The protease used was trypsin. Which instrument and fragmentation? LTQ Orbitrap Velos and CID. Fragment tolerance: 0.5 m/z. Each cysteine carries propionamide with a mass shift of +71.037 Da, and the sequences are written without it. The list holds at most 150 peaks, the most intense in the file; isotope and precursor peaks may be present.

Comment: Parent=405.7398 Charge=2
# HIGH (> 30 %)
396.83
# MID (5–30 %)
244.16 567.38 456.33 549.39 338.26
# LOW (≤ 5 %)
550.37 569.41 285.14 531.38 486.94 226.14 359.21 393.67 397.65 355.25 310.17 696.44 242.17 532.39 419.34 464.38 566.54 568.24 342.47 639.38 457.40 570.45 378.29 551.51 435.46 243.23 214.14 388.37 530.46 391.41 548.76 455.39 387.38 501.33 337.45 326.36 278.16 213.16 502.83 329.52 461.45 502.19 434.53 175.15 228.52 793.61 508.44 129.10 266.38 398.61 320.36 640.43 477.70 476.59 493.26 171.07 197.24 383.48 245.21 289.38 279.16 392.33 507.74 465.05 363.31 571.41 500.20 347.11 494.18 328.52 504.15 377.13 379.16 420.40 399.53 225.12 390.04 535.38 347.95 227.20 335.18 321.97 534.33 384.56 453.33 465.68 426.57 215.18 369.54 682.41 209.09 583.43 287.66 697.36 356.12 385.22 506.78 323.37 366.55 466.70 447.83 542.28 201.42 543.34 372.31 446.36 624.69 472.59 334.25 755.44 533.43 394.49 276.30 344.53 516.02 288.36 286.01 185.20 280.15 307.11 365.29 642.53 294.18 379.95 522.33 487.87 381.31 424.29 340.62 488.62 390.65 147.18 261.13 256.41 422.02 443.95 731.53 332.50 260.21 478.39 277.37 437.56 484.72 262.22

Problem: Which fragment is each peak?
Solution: 244.16 -> y2 | 456.33 -> y4 | 569.41 -> y5 | 567.38 -> b5 | 338.26 -> b3-NH3 | 549.39 -> b5-H2O | 396.83 -> prec-H2O++ | 457.40 -> y4 M+1 | 568.24 -> b5 M+1 | 570.45 -> y5 M+1

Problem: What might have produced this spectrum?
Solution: QILPDPK
Estimated probability: 0.99
Runners-up: none found